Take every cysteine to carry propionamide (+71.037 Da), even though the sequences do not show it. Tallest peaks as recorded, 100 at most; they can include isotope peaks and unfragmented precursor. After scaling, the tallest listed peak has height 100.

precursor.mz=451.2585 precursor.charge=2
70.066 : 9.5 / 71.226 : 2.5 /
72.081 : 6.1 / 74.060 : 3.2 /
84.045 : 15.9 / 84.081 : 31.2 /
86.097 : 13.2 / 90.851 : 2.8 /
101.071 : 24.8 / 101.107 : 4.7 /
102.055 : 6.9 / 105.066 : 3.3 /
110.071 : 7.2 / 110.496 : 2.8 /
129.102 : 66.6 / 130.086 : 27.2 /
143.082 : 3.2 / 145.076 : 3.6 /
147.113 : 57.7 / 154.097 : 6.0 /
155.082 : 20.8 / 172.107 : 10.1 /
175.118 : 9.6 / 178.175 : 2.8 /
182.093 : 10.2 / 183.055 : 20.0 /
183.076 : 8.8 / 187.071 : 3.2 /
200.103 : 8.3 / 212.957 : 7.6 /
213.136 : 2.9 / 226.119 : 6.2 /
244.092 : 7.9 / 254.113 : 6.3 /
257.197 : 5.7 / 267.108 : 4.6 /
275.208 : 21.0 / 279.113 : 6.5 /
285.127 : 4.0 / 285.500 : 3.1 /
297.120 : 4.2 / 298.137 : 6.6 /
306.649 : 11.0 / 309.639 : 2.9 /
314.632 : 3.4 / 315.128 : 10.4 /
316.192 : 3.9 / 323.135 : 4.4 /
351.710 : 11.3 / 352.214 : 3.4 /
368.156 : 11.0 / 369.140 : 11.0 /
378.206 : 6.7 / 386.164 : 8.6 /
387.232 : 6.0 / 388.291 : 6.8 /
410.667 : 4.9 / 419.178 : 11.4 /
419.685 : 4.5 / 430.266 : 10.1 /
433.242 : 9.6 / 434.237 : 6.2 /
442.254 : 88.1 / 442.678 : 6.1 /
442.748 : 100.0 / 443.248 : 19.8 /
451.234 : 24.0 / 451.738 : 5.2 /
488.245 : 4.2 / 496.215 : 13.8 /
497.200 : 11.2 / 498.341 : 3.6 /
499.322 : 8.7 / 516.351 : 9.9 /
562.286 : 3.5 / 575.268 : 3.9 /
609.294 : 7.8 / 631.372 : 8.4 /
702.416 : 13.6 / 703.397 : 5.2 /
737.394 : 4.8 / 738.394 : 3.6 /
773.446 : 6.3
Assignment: QAADQIKK (prob. 99%)
Mods: none | Share of listed intensity explained: 72% | Cleavages seen: 7 of 7
What each peak is: [(84.05, "imm(Q-NH3)"), (84.08, "imm(K-NH3)"), (86.10, "imm(L/I)"), (101.07, "a1"), (101.11, "imm(K)"), (129.10, "y1-H2O"), (130.09, "y1-NH3"), (143.08, "internal AA"), (147.11, "y1"), (172.11, "a2"), (182.09, "b2-H2O"), (183.08, "b2-NH3"), (187.07, "internal AD"), (200.10, "b2"), (244.09, "internal DQ"), (254.11, "b3-NH3"), (257.20, "y2-H2O"), (275.21, "y2"), (315.13, "internal ADQ"), (316.19, "y5++"), (351.71, "y6++"), (352.21, "y6++ isotope"), (368.16, "b4-H2O"), (369.14, "b4-NH3"), (378.21, "b7++"), (386.16, "b4"), (387.23, "y7++"), (388.29, "y3"), (442.25, "prec-H2O++"), (442.75, "prec-NH3++"), (443.25, "prec-NH3++ isotope"), (496.22, "b5-H2O"), (497.20, "b5-NH3"), (498.34, "y4-H2O"), (499.32, "y4-NH3"), (516.35, "y4"), (609.29, "b6-H2O"), (631.37, "y5"), (702.42, "y6"), (737.39, "b7-H2O"), (738.39, "b7-H2O isotope"), (773.45, "y7")]

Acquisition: Species sampled: Bos taurus. Kidney cortex and medulla powder was lysed, separated by SDS-PAGE, and each lane cut into 10 slices for in-gel trypsin digestion. Peptides were run on EASY-nLC 1200 C18 nanoLC with a Q Exactive HF Orbitrap; slice data merged per animal. Recorded for this sample: strain: German Holstein; material: kidney cortex and medulla; medium: total mixed ration, 15% crude protein. Proteolysis: trypsin. Instrument for these spectra: Q Exactive HF.